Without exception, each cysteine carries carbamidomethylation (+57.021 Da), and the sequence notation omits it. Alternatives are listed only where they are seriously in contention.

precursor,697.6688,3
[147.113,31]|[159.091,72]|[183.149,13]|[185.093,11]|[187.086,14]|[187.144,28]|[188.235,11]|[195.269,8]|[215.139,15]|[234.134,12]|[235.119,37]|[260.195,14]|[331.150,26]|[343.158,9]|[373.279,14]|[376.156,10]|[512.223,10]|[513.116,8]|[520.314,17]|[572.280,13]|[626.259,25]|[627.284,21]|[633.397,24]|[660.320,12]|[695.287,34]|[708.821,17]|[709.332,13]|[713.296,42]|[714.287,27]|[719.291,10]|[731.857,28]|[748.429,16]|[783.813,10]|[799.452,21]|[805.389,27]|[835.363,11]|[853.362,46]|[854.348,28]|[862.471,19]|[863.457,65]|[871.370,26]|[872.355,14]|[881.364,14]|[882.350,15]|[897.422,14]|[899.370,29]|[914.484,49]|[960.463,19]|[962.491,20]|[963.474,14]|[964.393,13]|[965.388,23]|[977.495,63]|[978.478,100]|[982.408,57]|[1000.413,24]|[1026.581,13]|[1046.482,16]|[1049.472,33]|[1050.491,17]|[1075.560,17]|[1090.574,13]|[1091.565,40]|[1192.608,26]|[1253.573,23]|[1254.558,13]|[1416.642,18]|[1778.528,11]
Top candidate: HPNYNSWTLDN[+0.9840]DIM[+15.9949]LIK, probability 95%
PTMs: deamidation on N11 and oxidation on M14
Chemical formula: C93H139N23O30S
Monoisotopic mass: 2089.9779 Da
Intensity explained: 54%
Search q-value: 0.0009
Protein match: Anionic trypsin-2 (Prss2, P07146)
Neutral mass: 2089.985 Da
Order not fixed by the main ion series: H1-P2, N3-Y4
Peak identities: y(8) = 978.478; immonium W = 159.091; y(7) = 863.457; b(8)-H2O = 982.408; y(8)-CH4SO = 914.484; b(6) = 713.296; y(9) = 1091.565; b(2) = 235.119; b(6)-H2O = 695.287; y(1) = 147.113; b(7) = 899.370; y(3)++ = 187.144; y(10) = 1192.608; b(3)-H2O = 331.150; b(5) = 626.259; y(5) = 633.397; b(8) = 1000.413; y(7)-CH4SO = 799.452; y(8)-H2O = 960.463; y(4) = 520.314; y(6) = 748.429; internal TL = 215.139; b(7)-NH3 = 882.350; y(2) = 260.195; y(3) = 373.279; b(7)-H2O = 881.364; b(4) = 512.223

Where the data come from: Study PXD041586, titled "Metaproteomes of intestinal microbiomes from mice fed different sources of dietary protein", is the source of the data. The sample: strain: C57BL/6J; material: feces; treatment: 20% casein protein diet. The proteins were cleaved with trypsin. Acquisition: HCD on Q Exactive HF.